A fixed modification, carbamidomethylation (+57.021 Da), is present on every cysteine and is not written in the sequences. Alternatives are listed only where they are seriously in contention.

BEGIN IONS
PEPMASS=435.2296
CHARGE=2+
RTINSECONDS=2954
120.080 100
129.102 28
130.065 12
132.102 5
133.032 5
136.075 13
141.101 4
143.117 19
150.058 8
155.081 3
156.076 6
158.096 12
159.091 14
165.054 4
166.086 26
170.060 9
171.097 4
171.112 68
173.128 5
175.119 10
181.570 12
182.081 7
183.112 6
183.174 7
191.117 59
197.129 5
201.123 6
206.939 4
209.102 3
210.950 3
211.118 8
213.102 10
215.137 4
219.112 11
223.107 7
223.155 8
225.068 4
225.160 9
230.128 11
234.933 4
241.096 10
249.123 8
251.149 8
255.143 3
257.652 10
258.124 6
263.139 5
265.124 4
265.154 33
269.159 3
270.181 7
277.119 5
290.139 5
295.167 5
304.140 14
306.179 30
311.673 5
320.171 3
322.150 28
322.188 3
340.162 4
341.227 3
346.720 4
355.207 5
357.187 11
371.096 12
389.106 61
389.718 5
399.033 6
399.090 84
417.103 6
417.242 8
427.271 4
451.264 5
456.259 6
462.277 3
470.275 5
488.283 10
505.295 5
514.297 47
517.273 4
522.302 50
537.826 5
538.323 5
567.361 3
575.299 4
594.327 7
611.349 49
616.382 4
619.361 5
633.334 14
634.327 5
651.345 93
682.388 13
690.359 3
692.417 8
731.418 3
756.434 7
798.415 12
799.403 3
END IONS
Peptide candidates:
- AFEARIY (confident)
Mods: none
Formula: C41H60N10O11
Calculated monoisotopic mass: 868.4443 Da
Precursor mass error: +0.4 ppm
Explained intensity: 29%
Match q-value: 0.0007
Protein: Methylcrotonoyl-CoA carboxylase subunit alpha, mitochondrial (MCCC1, Q96RQ3)
Location: 381-387
Protein's organism: Homo sapiens
Neutral mass: 868.445 Da
Peptide ends: one end was not made by the enzyme
Residues whose order the peaks leave open: none
Peaks accounted for: F immonium 120.080, Y immonium 136.075, y1 182.081, a2 191.117, b2 219.112, y2 295.167, ARI internal 341.227, EAR internal 357.187, y3 451.264, EARI internal 470.275, y4 522.302, b5 575.299, y5-H2O 633.334, y5 651.345, y6 798.415

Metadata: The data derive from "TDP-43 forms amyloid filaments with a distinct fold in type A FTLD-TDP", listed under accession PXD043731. The sample was obtained from Homo sapiens. Protein digestion was performed with chymotrypsin. How were the spectra acquired? On Orbitrap Eclipse, using HCD.